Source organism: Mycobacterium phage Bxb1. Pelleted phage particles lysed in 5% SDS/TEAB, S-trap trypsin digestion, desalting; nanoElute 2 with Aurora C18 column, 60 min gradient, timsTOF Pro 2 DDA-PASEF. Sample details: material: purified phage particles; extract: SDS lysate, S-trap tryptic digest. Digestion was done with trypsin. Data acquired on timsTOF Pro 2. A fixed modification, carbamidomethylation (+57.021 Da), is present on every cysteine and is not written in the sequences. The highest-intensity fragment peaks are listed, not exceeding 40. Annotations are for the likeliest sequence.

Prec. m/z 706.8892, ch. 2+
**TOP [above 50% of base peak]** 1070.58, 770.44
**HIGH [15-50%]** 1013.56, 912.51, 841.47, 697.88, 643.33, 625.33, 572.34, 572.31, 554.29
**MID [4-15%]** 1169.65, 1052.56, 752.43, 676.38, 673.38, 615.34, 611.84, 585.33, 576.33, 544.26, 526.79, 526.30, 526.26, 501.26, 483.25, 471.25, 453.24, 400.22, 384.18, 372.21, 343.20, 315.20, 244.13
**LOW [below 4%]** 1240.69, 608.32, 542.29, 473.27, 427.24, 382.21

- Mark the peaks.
  b_3 at 244.13, a_4 at 315.20, b_4 at 343.20, b_5-H2O at 382.21, b_5 at 400.22, b_6-H2O at 483.25, b_6 at 501.26, y_11-H2O²⁺ at 526.79, b_7-H2O at 554.29, b_7 at 572.31, y_5 at 572.34, y_12-H2O²⁺ at 576.33, y_12²⁺ at 585.33, y_13-H2O²⁺ at 611.84, a_8 at 615.34, b_8-H2O at 625.33, b_8 at 643.33, y_6 at 673.38, precursor-H2O²⁺ at 697.88, y_7-H2O at 752.43, y_7 at 770.44, y_8 at 841.47, y_9 at 912.51, y_10 at 1013.56, y_11-H2O at 1052.56, y_11 at 1070.58, y_12 at 1169.65, y_13 at 1240.69

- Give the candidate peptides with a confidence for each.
  TAAVGTAAPTPSQLK - 0.99

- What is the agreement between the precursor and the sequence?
  m/z calculated: 706.8908. Resulting error: -2.3 ppm.

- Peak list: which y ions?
  y5, y6, y7, y8, y9, y10, y11, y12 and y13.

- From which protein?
  Major tail protein (19, Q9B0A2), residues 18 to 32.